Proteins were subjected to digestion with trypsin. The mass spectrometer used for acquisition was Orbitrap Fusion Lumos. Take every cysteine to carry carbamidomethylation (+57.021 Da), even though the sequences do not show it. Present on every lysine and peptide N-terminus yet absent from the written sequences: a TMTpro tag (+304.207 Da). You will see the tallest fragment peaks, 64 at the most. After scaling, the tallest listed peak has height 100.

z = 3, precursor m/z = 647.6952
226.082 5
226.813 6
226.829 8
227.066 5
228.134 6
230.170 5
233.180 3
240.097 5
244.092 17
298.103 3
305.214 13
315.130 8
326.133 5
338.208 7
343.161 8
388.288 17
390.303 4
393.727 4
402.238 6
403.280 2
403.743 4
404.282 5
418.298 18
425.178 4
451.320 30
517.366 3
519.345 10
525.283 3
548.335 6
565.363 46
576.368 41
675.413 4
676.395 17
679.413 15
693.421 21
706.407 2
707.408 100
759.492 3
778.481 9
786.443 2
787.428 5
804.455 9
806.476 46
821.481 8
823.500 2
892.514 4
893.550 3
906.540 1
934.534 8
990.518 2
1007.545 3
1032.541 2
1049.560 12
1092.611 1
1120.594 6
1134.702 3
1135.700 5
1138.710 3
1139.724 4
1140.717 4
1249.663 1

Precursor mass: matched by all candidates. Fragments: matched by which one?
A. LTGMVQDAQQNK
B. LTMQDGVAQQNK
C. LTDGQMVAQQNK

A, which is LTGMVQDAQQNK.

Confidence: very strong, 99%
Ion assignments: int. VQ (228.134) | int. QD (244.092) | cleaved tag (305.214) | int. QDA (315.130) | int. VQD (343.161) | a1 (390.303) | b1 (418.298) | y1 (451.320) | b2 (519.345) | y2-NH3 (548.335) | y2 (565.363) | b3 (576.368) | y3-H2O (675.413) | y3-NH3 (676.395) | a4 (679.413) | y3 (693.421) | b4 (707.408) | a5 (778.481) | y4-NH3 (804.455) | b5 (806.476) | y4 (821.481) | y5 (892.514) | a6 (906.540) | b6 (934.534) | y6-NH3 (990.518) | y6 (1007.545) | b7-NH3 (1032.541) | b7 (1049.560) | a8 (1092.611) | b8 (1120.594)